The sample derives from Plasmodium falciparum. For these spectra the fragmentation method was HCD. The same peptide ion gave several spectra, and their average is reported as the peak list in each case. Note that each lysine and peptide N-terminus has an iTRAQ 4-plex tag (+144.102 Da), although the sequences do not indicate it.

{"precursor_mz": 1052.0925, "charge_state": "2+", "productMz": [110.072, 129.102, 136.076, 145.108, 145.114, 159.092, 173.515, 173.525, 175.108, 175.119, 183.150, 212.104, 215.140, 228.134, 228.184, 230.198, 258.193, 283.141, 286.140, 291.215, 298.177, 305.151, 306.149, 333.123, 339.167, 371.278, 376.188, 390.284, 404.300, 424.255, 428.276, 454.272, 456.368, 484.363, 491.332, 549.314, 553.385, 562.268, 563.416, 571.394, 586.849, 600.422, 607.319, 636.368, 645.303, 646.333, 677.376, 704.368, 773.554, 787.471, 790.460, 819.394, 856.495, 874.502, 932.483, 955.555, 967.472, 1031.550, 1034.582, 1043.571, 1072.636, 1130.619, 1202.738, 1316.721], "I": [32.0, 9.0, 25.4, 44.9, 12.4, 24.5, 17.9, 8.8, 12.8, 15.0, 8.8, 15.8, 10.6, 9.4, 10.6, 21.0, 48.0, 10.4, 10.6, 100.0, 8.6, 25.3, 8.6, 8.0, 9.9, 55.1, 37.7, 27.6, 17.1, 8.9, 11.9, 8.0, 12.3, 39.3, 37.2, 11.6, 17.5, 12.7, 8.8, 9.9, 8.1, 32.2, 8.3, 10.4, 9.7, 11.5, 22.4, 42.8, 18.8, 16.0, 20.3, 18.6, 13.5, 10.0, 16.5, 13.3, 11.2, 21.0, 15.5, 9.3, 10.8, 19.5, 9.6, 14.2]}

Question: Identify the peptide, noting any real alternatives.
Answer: LILSTDSVVVIDNTSLNR, probability 0.99

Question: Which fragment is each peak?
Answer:
* 145.108 = cleaved tag
* 175.119 = y1
* 230.198 = a1
* 258.193 = b1
* 371.278 = b2
* 456.368 = a3
* 484.363 = b3
* 553.385 = b4-18
* 571.394 = b4
* 704.368 = y6
* 787.471 = b6
* 819.394 = y7
* 856.495 = b7-18
* 874.502 = b7
* 932.483 = y8
* 955.555 = b8-18
* 1031.550 = y9
* 1072.636 = b9
* 1130.619 = y10
* 1316.721 = y12

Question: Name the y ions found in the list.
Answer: y1, y6, y7, y8, y9, y10 and y12.